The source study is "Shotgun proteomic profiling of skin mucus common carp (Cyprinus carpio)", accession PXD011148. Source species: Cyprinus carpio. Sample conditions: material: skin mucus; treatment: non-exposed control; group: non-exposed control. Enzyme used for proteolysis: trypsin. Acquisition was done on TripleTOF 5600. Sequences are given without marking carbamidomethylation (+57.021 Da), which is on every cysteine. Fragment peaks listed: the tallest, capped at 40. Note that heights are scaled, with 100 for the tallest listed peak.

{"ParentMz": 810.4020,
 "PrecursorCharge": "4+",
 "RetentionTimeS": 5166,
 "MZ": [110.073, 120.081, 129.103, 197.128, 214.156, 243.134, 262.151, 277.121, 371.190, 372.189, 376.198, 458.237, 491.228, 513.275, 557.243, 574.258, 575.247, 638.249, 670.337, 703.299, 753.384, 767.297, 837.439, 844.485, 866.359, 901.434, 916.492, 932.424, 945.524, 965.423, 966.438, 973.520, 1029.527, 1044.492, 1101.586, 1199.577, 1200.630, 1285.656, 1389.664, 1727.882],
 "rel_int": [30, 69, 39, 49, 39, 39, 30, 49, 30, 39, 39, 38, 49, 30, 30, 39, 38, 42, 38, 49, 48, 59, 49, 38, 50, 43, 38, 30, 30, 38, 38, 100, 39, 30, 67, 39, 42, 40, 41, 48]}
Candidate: QIFEEEIRELQSQIKDTSVVVEM(+15.99)DNSR (0.90)
Formula: C136H224N38O51S; Intensity explained: 36%; Backbone bonds with an ion: 7 of 26; Neutral mass: 3237.579 Da; Stretches of unproven order: Q1-V19, S26-R27
Interpreted peaks:
* 120.081 = immonium F
* 214.156 = a2
* 262.151 = y2
* 371.190 = internal ELQ
* 372.189 = b3-NH3
* 376.198 = y3
* 491.228 = y4
* 574.258 = y5-CH4SO
* 638.249 = y5
* 703.299 = y6-CH4SO
* 767.297 = y6
* 866.359 = y7
* 901.434 = y8-CH4SO
* 965.423 = y8